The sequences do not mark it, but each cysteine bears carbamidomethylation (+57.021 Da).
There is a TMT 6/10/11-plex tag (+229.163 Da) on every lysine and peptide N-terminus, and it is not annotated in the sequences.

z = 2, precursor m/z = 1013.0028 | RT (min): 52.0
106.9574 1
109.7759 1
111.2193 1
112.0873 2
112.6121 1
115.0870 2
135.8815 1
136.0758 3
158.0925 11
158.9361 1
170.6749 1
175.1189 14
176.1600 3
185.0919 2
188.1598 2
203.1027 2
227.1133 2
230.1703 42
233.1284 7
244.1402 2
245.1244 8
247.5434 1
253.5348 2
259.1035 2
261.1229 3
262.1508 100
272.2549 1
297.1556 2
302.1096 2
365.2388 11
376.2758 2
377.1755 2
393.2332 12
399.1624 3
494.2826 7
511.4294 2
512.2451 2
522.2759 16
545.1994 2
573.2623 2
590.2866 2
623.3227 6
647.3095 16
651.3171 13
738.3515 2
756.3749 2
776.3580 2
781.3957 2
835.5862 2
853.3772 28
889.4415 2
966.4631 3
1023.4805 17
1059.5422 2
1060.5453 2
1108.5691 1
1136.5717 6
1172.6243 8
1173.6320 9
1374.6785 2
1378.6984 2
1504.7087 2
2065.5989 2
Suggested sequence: YEESDLGLLEGGVGDSR (very strong)
Mods: only the fixed ones
Chemical formula: C83[13C]4H138N21[15N]O33
Calculated mass: 2023.9901 Da
Mass error: +0.5 ppm
Bond coverage: 14 of 16
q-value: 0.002
Source protein: Actin-histidine N-methyltransferase (Setd3, Q91WC0)
Location: 502-518
Protein's organism: Mus musculus
Neutral mass: 2023.991 Da
Order not fixed by the main ion series: G12-G14
Fragment matches: 112.0873 -> imm(R-NH3), 136.0758 -> imm(Y), 158.0925 -> y_1-NH3, 175.1189 -> y_1, 230.1703 -> intact tag, 244.1402 -> y_2-H2O, 245.1244 -> y_2-NH3, 262.1508 -> y_2, 365.2388 -> a_1, 377.1755 -> y_3, 393.2332 -> b_1, 494.2826 -> a_2, 522.2759 -> b_2, 573.2623 -> y_6-NH3, 590.2866 -> y_6, 623.3227 -> a_3, 647.3095 -> y_7, 651.3171 -> b_3, 738.3515 -> b_4, 776.3580 -> y_8, 853.3772 -> b_5, 889.4415 -> y_9, 966.4631 -> b_6, 1023.4805 -> b_7, 1059.5422 -> y_11, 1060.5453 -> y_11 iso1, 1108.5691 -> a_8, 1136.5717 -> b_8, 1172.6243 -> y_12, 1173.6320 -> y_12 iso1, 1374.6785 -> y_14, 1378.6984 -> b_10

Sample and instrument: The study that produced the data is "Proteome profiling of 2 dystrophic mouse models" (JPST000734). Sample from Mus musculus. The sample was digested using trypsin. Instrument: Q Exactive (fragmentation by HCD).